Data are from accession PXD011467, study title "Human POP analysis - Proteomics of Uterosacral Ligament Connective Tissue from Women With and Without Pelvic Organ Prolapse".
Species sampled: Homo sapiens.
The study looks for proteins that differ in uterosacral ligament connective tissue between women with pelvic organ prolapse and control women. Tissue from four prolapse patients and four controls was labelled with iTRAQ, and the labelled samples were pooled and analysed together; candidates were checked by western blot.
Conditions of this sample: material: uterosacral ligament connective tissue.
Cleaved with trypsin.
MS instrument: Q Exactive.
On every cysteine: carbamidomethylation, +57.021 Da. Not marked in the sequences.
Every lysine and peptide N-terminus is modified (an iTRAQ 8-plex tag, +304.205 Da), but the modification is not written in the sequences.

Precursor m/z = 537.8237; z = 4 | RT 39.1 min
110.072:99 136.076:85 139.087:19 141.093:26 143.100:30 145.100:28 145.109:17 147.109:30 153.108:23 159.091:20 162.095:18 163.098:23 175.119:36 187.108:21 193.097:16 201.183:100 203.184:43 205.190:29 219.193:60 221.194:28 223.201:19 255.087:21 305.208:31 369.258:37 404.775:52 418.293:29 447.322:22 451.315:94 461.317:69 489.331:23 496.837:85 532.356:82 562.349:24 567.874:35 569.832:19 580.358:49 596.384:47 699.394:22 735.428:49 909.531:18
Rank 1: KALAAAGYDVEK (firm, 99%)
Modified residues: only the fixed ones; Chemical formula: C76[13C]21H162N23[15N]3O27; Monoisotopic mass: 2147.2718 Da; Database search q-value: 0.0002; Neutral mass: 2147.266 Da; Order not shown by the fragments: Y8-D9
Peak assignments: [(136.076, "imm Y"), (305.208, "cleaved tag"), (369.258, "b1(2+)"), (404.775, "b2(2+)"), (451.315, "y1"), (461.317, "b3(2+)"), (496.837, "b4(2+)"), (532.356, "b5(2+)"), (562.349, "y2-18"), (567.874, "b6(2+)"), (580.358, "y2"), (596.384, "b7(2+)"), (735.428, "b9(2+)")]